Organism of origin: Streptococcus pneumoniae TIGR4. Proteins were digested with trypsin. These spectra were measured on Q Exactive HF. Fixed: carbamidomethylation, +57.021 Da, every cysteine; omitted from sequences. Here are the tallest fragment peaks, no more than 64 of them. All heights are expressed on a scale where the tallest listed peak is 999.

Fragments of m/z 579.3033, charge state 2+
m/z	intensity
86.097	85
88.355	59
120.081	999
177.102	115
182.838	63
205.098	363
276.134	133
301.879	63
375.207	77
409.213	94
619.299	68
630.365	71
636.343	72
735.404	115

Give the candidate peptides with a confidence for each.
FGAFVNLFDK (99%)

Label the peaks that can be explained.
409.213  y3
636.343  y5
735.404  y6
205.098  b2
276.134  b3
619.299  b6-NH3
177.102  a2
375.207  internal NLF
86.097  imm. L/I
120.081  imm. F

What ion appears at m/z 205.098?
That peak, m/z 205.098, is b2: the first 2 residues (FG), charge 1+.

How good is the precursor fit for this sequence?
Computed m/z 579.3031, giving +0.3 ppm error.

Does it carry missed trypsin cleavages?
Missed sites: 0.

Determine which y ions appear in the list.
y3, y5 and y6.